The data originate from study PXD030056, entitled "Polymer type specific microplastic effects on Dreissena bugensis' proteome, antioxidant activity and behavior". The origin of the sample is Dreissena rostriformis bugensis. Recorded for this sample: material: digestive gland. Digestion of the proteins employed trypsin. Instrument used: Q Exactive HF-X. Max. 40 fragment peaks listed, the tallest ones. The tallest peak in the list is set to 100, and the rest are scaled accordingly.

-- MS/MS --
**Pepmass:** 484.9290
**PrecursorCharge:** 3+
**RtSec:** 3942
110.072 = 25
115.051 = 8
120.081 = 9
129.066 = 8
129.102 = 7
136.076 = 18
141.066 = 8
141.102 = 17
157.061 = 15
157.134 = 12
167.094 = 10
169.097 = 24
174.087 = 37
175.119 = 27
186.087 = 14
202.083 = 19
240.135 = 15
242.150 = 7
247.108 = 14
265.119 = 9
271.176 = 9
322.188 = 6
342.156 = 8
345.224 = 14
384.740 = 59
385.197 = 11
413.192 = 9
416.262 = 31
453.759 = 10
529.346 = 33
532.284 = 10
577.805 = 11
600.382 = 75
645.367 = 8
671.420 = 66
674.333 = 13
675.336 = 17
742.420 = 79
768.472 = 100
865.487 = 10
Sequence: GGAIAFGHPLGATGAR
Confidence: good
Molecular formula: C64H101N21O18 | Monoisotopic mass: 1451.7633 Da | Share of listed intensity explained: 24% | Bond coverage: 7 of 15 | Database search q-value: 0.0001 | Neutral mass: 1451.765 Da | Residues whose order the peaks leave open: A5-H8, G11-A15
Ion assignments: {"110.072": "imm H", "115.051": "b2", "120.081": "imm F", "175.119": "y1", "186.087": "b3", "242.150": "internal-GAI", "342.156": "internal-FGH", "413.192": "internal-AFGH", "532.284": "y6", "577.805": "y12(2+)", "645.367": "y7", "742.420": "y8"}
Another precursor seems to contribute: NSPAALAGLR (2+, m/z 485.28): b2 202.083, y3 345.224, y4 416.262, y5 529.346, y6 600.382, y7 671.420, y8 768.472